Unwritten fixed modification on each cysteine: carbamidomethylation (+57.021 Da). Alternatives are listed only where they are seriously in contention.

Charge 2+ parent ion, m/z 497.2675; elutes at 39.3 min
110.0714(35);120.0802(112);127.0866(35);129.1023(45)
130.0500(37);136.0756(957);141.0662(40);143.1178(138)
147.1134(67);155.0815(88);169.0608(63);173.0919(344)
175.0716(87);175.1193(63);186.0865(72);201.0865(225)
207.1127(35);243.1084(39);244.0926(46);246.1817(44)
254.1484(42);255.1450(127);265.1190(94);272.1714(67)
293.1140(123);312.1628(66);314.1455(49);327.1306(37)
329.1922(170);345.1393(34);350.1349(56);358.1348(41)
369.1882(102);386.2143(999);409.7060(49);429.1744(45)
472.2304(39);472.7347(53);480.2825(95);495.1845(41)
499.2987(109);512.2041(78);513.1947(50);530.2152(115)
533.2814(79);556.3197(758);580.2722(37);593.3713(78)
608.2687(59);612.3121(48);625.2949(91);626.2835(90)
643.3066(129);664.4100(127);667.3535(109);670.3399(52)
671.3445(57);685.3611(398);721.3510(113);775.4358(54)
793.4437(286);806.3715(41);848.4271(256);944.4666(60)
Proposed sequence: AEEALSFVK - 99%
Formula: C45H72N10O15
Calculated mass: 992.5179 Da
Matched intensity: 18%
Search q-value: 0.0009
Organism: Rattus norvegicus
Neutral mass: 992.520 Da
Residues the ladder does not order: A1-E2, S6-F7
Fragment assignments: y1+ +K at 147.1134; y2+ +V at 246.1817; y4+ +SF at 480.2825; y5+ +L at 593.3713; y6+ +A at 664.4100; y7+ +E at 793.4437; b2+ +AE at 201.0865; y1-H2O+ at 129.1023; y7-H2O+ at 775.4358; a2+ at 173.0919; imm(F) at 120.0802

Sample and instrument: This one is from Rattus norvegicus. Experimental condition: material: decellularized polycaprolactone fiber reinforced biotube. Enzymatic digestion was performed using trypsin. Instrument and fragmentation method: Orbitrap Fusion, HCD.